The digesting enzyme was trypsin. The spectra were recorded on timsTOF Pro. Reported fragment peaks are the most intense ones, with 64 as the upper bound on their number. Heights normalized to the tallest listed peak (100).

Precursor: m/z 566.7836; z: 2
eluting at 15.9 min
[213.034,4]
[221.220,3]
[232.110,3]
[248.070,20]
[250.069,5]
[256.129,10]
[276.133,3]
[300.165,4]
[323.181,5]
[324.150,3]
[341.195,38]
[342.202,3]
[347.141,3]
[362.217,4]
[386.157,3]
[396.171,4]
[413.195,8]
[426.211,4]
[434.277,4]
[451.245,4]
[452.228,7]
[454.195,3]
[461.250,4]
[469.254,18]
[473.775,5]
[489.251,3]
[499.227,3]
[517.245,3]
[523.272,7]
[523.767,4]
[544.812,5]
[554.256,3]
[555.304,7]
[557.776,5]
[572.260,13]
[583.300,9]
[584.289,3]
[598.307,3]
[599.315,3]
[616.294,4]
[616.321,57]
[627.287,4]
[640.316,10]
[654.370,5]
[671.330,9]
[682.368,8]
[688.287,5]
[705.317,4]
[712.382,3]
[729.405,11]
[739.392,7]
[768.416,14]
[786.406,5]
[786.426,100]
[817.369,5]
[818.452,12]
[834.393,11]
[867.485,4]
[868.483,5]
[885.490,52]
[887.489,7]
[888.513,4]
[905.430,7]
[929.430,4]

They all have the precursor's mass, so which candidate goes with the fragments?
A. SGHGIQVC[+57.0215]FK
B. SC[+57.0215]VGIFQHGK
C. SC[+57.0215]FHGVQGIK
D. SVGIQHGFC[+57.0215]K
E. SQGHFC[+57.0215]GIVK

Option B: SC[+57.0215]VGIFQHGK. Matched b and y ion counts: 2 for A, 11 for B, 4 for C, 1 for D and 1 for E.

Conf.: very strong
Identified fragments: 786.426 -> y7, 616.321 -> y5, 885.490 -> y8, 341.195 -> y3, 248.070 -> b2, 469.254 -> y4, 729.405 -> y6, 413.195 -> int FQH, 523.272 -> y9^2, 452.228 -> y4-NH3, 323.181 -> y3-H2O, 557.776 -> parent-H2O^2, 929.430 -> b8, 451.245 -> y4-H2O, 712.382 -> y6-NH3, 489.251 -> a5, 517.245 -> b5, 276.133 -> int FQ, 347.141 -> b3